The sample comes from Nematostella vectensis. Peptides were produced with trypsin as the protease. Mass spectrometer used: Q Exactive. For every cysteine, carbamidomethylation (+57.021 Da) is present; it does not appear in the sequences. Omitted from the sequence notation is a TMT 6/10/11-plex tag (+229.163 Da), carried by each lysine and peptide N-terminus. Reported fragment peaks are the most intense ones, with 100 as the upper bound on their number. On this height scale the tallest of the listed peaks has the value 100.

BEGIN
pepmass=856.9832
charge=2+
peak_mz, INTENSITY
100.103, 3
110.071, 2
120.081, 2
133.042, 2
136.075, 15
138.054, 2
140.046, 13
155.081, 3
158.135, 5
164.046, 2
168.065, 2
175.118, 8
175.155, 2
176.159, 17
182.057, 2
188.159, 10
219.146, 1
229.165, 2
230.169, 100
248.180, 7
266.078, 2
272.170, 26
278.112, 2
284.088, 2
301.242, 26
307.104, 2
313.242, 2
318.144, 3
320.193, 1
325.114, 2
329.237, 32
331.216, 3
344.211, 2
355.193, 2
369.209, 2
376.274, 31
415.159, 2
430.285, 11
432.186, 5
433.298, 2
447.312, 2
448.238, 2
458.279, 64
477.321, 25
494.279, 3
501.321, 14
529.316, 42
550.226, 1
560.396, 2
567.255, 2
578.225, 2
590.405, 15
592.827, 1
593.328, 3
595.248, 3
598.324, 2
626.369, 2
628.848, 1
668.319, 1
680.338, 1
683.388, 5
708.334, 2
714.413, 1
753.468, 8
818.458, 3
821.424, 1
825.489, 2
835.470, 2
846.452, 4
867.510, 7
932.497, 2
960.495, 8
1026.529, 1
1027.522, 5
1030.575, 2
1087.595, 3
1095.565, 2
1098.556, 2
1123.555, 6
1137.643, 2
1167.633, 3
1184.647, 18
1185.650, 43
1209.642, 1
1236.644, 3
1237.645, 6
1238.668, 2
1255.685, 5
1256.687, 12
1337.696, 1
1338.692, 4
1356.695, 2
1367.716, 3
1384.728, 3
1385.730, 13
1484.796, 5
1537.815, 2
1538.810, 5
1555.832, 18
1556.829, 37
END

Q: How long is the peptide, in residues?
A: Length: 11 residues.

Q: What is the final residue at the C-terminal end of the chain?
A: Lysine, K.

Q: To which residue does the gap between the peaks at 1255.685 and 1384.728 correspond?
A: Measured gap 129.043 versus residue mass 129.043: a match to glutamate (E).

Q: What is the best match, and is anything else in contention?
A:
1. VEAPGYNYLTK (99%)

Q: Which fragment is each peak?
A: 230.169 cleaved tag | 458.279 b2 | 529.316 b3 | 329.237 b1 | 376.274 y1 | 301.242 a1 | 477.321 y2 | 1184.647 y8 | 590.405 y3 | 136.075 immonium Y | 501.321 a3 | 430.285 a2 | 960.495 b7 | 753.468 y4 | 867.510 y5 | 1123.555 b8 | 1255.685 y9 | 683.388 b5 | 432.186 PGYN internal | 846.452 b6 | 818.458 a6 | 1384.728 y10 | 595.248 PGYNY internal | 1236.644 b9 | 318.144 PGY internal | 1087.595 y7 | 155.081 PG internal | 626.369 b4 | 1030.575 y6 | 278.112 YN internal | 932.497 a7 | 1095.565 a8 | 1238.668 y9-NH3 | 708.334 PGYNYL internal | 592.827 y8^2 | 1337.696 b10

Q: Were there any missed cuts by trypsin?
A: Zero missed sites.

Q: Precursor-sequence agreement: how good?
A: That is an error of -1.9 ppm, since the calculated m/z is 856.9848.